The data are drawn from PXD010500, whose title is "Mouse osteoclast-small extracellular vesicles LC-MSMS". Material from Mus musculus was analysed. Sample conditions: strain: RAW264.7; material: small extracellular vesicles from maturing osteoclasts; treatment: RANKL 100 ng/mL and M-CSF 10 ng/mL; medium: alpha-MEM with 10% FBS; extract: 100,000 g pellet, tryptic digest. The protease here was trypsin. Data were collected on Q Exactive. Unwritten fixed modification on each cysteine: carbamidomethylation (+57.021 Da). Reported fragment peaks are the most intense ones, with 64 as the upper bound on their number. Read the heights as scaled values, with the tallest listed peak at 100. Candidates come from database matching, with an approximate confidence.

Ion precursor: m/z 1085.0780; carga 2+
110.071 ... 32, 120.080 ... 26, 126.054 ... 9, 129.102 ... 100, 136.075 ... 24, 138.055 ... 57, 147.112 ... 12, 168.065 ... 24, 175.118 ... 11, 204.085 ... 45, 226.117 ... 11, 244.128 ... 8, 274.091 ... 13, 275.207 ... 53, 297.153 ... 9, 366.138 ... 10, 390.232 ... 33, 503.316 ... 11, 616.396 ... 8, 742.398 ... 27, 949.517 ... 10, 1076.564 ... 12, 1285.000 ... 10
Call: KLGGSLADSYLDEGFLLDKK (prob. 0.90)
Modifications: none
Theoretical neutral mass: 2168.1365 Da
Mass error: +2.3 ppm
Explained intensity: 57%
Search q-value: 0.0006
Organism: Mus musculus
Order taken from the database: K1-D8, S9-D12, E13-F15
Matched peaks: y1-H2O = 129.102, y2 = 275.207, y3 = 390.232, b8 = 742.398, imm(F) = 120.080, imm(Y) = 136.075, precursor-NH3++ = 1076.564, y1 = 147.112, y4 = 503.316, y8 = 949.517, y5 = 616.396